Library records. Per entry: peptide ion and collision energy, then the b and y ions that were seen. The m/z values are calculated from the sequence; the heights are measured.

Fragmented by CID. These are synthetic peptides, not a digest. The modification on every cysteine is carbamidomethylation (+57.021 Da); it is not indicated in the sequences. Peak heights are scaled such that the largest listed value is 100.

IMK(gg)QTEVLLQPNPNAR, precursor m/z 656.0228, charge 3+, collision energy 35
245.132 1 b2
334.677 12 y6(2+)
398.707 3 y7(2+)
455.249 4 y8(2+)
457.252 9 y4
472.747 2 b7(2+)
487.270 3 b3
511.791 3 y9(2+)
529.289 18 b8(2+)
561.325 2 y10(2+)
571.295 8 y5
585.831 27 b9(2+)
615.328 3 b4
625.846 1 y11(2+)
668.347 100 y6
698.387 3 b11(2+)
716.376 1 b5
740.399 1 y13(2+)
755.408 2 b12(2+)
796.406 17 y7
845.419 7 b6
860.956 1 b14(2+)
861.468 5 y14(2+)
896.475 1 b15(2+)
909.490 6 y8
926.989 2 y15(2+)
944.487 8 b7
1057.571 10 b8
1170.655 3 b9
1298.714 6 b10

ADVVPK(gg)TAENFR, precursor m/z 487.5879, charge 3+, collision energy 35
187.071 7 b2
286.140 15 b3
369.182 2 y6(2+)
385.208 19 b4
436.230 2 y3
448.745 1 b8(2+)
513.267 1 b9(2+)
538.778 100 y8(2+)
565.273 5 y4
588.312 32 y9(2+)
636.310 2 y5
637.846 44 y10(2+)
643.822 19 b11(2+)
695.360 7 y11(2+)
737.358 2 y6

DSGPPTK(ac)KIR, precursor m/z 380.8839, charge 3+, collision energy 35
175.119 10 y1
203.066 12 b2
208.653 2 y3(2+)
260.088 2 b3
344.229 2 y5(2+)
357.140 2 b4
363.177 11 b7(2+)
392.756 7 y6(2+)
441.282 48 y7(2+)
454.193 1 b5
469.793 100 y8(2+)
513.309 3 y9(2+)

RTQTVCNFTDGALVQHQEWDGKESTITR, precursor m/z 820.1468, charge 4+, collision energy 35
258.156 2 b2
276.167 3 y2
293.669 3 b5(2+)
297.835 2 y8(3+)
353.690 2 y6(2+)
386.215 5 b3
389.251 4 y3
398.203 2 y10(3+)
417.738 4 y7(2+)
430.706 2 b7(2+)
441.218 1 y11(3+)
446.248 33 y8(2+)
483.904 2 y12(3+)
487.262 10 b4
490.298 8 y4
503.762 3 y9(2+)
504.240 28 b8(2+)
529.590 2 y13(3+)
554.764 13 b9(2+)
572.276 6 y14(3+)
577.330 23 y5
586.331 41 b5
596.801 16 y10(2+)
605.299 10 y15(3+)
610.297 4 b16(3+)
612.277 6 b10(2+)
640.788 14 b11(2+)
642.994 17 y16(3+)
652.983 6 b17(3+)
661.323 6 y11(2+)
666.673 10 y17(3+)
676.307 22 b12(2+)
685.680 22 y18(3+)
695.997 10 b18(3+)
706.373 42 y6
724.022 25 y19(3+)
725.352 19 y12(2+)
732.849 12 b13(2+)
746.361 27 b6
758.024 22 b19(3+)
782.383 17 b14(2+)
793.882 54 y13(2+)
796.366 14 b20(3+)
806.728 12 y21(3+)
834.468 4 y7
844.742 8 y22(3+)
846.412 4 b15(2+)
857.911 34 y14(2+)
860.404 37 b7
891.489 19 y8
901.086 10 b23(3+)
907.445 85 y15(2+)
914.942 11 b16(2+)
930.096 7 b24(3+)
931.108 11 y24(3+)
963.987 66 y16(2+)
964.791 33 y25(3+)
978.971 10 b17(2+)
999.506 22 y17(2+)
1001.474 5 b26(3+)
1006.516 8 y9
1007.473 33 b8
1028.016 62 y18(2+)
1035.156 13 b27(3+)
1041.160 4 y27(3+)
1043.492 29 b18(2+)
1085.530 100 y19(2+)
1108.520 11 b9
1136.532 92 b19(2+)
1192.596 8 y10
1194.045 20 b20(2+)
1209.588 9 y21(2+)
1222.556 3 b21(2+)
1223.547 19 b10
1266.609 7 y22(2+)
1280.569 5 b11
1286.604 4 b22(2+)
1321.638 3 y11
1346.625 2 y23(2+)
1351.606 12 b12
1449.697 2 y12
1464.690 4 b13
1563.758 2 b14
1691.817 1 b15

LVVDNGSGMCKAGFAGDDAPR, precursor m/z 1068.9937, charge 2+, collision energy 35
343.209 26 y3
458.236 25 y4
573.263 2 y5
581.273 2 b11(2+)
598.320 1 b6
616.792 1 b12(2+)
630.284 13 y6
632.791 2 y12(2+)
701.321 18 y7
726.822 2 y14(2+)
742.373 2 b8
770.338 4 y15(2+)
798.848 11 y16(2+)
848.390 11 y8
855.870 100 y17(2+)
873.413 1 b9
905.411 55 y9
913.383 23 y18(2+)
933.411 3 b19(2+)
962.917 39 y19(2+)
976.448 50 y10
981.938 5 b20(2+)
1012.452 15 y20(2+)
1033.444 5 b10
1104.543 10 y11
1161.539 5 b11
1232.576 11 b12
1264.574 17 y12
1289.598 4 b13
1395.614 4 y13
1436.666 4 b14
1452.636 11 y14
1507.703 3 b15
1539.668 4 y15
1596.689 6 y16
1679.752 13 b17
1710.732 3 y17
1794.779 26 b18
1825.759 3 y18
1865.816 3 b19

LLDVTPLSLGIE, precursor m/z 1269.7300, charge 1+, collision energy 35
518.282 2 y5
542.318 4 b5
639.371 6 b6
728.419 100 y7
752.455 23 b7
829.467 22 y8
839.487 21 b8
928.535 3 y9
952.571 55 b9
1009.593 46 b10
1043.562 5 y10
1122.677 98 b11

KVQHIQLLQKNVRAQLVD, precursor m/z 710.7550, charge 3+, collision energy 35
233.113 3 y2
356.229 6 b3
367.719 3 b6(2+)
424.261 12 b7(2+)
474.256 6 y4
480.803 26 b8(2+)
493.288 9 b4
521.804 9 y9(2+)
545.293 24 y5
585.833 12 y10(2+)
606.372 12 b5
608.880 26 b10(2+)
642.375 38 y11(2+)
665.901 74 b11(2+)
698.917 53 y12(2+)
701.394 100 y6
715.436 3 b12(2+)
734.431 12 b6
762.946 18 y13(2+)
793.486 15 b13(2+)
800.462 26 y7
819.489 35 y14(2+)
829.005 18 b14(2+)
847.515 15 b7
888.018 35 y15(2+)
893.034 32 b15(2+)
914.505 38 y8
949.576 74 b16(2+)
952.047 32 y16(2+)
960.599 24 b8
999.110 18 b17(2+)
1001.581 44 y17(2+)
1042.600 15 y9
1088.657 15 b9
1170.659 6 y10

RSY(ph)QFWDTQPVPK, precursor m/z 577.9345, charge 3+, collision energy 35
244.166 58 y2
284.676 4 y5(2+)
308.118 4 b4(2+)
335.200 5 y6(2+)
343.234 4 y3
381.652 9 b5(2+)
392.714 4 y7(2+)
440.287 53 y4
474.692 58 b6(2+)
485.753 56 y8(2+)
487.170 11 b3
532.205 30 b7(2+)
559.287 35 y9(2+)
568.345 60 y5
582.729 7 b8(2+)
615.229 28 b4
623.317 1 y10(2+)
646.758 26 b9(2+)
669.393 24 y6
695.285 7 b10(2+)
744.819 87 b11(2+)
744.832 100 y11(2+)
762.297 59 b5
784.420 61 y7
788.348 8 y12(2+)
793.345 13 b12(2+)
948.376 14 b6
970.499 9 y8
1063.403 8 b7
1292.510 5 b9

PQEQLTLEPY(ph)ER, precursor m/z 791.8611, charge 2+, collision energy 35
226.119 2 b2
304.162 1 y2
355.161 8 b3
483.220 10 b4
547.191 6 y3
596.304 15 b5
614.784 2 y9(2+)
644.244 100 y4
679.305 8 y10(2+)
697.352 6 b6
743.335 5 y11(2+)
773.287 26 y5
810.436 8 b7
886.371 21 y6
939.478 40 b8
987.418 36 y7
1036.531 2 b9
1100.502 11 y8
1228.561 1 y9
1357.604 6 y10
1408.603 2 b11

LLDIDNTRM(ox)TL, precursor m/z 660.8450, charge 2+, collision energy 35
227.175 18 b2
233.150 4 y2
342.202 55 b3
380.185 8 y3
433.705 2 y7(2+)
455.286 16 b4
471.256 2 b8(2+)
490.247 2 y8(2+)
536.286 28 y4
544.774 18 b9(2+)
547.761 17 y9(2+)
570.313 25 b5
595.298 100 b10(2+)
604.303 14 y10(2+)
637.334 33 y5
684.356 6 b6
751.377 39 y6
785.404 7 b7
866.404 79 y7
941.505 21 b8
979.488 29 y8
1088.541 12 b9
1094.515 74 y9
1189.588 4 b10
1207.599 1 y10

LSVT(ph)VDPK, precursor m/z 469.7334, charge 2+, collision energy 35
147.113 3 y1
201.123 6 b2
244.166 89 y2
300.192 4 b3
359.193 11 y3
369.675 5 y6(2+)
413.191 3 y7(2+)
458.261 4 y4
481.206 1 b4
580.274 11 b5
639.275 5 y5
695.301 100 b6
738.343 15 y6
825.375 4 y7